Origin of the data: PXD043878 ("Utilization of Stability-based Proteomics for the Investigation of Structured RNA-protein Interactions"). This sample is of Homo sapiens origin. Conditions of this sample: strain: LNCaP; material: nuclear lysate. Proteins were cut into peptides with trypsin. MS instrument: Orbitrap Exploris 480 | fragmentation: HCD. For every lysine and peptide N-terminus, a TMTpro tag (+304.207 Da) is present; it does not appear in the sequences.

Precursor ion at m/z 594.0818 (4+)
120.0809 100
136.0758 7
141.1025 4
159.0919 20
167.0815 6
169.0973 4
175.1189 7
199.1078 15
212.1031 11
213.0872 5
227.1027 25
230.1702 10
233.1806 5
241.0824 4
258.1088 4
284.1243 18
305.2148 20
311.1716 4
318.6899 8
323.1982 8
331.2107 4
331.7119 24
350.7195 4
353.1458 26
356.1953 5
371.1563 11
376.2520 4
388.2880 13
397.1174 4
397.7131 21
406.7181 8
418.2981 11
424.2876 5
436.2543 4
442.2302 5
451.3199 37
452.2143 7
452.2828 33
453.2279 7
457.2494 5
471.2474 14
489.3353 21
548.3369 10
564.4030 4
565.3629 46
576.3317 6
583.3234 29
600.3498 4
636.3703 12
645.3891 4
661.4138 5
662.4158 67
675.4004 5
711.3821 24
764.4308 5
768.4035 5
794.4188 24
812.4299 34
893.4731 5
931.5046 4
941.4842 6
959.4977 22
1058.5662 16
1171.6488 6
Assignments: 120.0809 is imm(F), 141.1025 is internal AP-CO, 169.0973 is internal AP, 199.1078 is internal PE-CO, 212.1031 is internal PN, 227.1027 is internal PE, 284.1243 is internal PEG, 305.2148 is cleaved tag, 311.1716 is internal VPN, 323.1982 is y3-NH3²⁺, 331.7119 is y3²⁺, 371.1563 is internal PEGS, 424.2876 is a1, 451.3199 is y1, 452.2828 is b1, 548.3369 is y2-NH3, 565.3629 is y2, 583.3234 is b2, 645.3891 is y3-NH3, 662.4158 is y3, 711.3821 is b3, 794.4188 is b4-H2O, 812.4299 is b4, 931.5046 is a5, 941.4842 is b5-H2O, 959.4977 is b5, 1058.5662 is b6, 1171.6488 is b7
What it could be:
1) FMQTFVLAPEGSVPNK (secure, 99%)
Modified residues: only the fixed ones; Backbone bonds with an ion: 10 of 15; Source protein: Ras GTPase-activating protein-binding protein 2 (G3BP2, Q9UN86); Species: Homo sapiens